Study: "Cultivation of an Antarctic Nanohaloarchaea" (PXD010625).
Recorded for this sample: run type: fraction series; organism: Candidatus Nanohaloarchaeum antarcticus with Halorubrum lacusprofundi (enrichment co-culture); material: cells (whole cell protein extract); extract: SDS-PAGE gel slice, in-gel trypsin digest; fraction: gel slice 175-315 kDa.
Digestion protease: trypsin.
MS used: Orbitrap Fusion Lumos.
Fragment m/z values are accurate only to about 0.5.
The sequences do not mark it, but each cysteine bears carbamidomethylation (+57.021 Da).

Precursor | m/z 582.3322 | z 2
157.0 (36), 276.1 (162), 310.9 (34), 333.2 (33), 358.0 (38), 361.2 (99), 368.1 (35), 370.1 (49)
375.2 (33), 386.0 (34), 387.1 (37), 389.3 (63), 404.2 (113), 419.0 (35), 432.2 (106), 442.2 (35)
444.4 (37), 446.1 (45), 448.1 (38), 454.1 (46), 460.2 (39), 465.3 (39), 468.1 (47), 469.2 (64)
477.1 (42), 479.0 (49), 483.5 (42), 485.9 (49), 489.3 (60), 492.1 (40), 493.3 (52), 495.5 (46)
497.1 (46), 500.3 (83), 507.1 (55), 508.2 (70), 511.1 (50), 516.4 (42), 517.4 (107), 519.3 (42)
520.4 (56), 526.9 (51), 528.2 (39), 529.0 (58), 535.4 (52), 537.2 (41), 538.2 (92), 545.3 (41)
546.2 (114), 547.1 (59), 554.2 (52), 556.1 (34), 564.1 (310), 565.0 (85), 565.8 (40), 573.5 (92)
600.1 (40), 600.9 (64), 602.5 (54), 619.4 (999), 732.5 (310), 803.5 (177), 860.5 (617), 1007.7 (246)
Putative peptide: GVFGAIPYAIR
Est. probability: 0.99
Other contenders: nothing close
PTMs: none
Formula: C56H86N14O13
Calculated monoisotopic mass: 1162.6499 Da
Bonds covered: 5 of 10
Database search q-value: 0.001
Precursor neutral mass: 1162.650 Da
Interpreted peaks:
619.4	y5
860.5	y8
732.5	y6
1007.7	y9
803.5	y7
276.1	a3
404.2	a5
517.4	a6
432.2	b5
361.2	b4
573.5	prec-H2O^2+
545.3	b6
157.0	b2
333.2	a4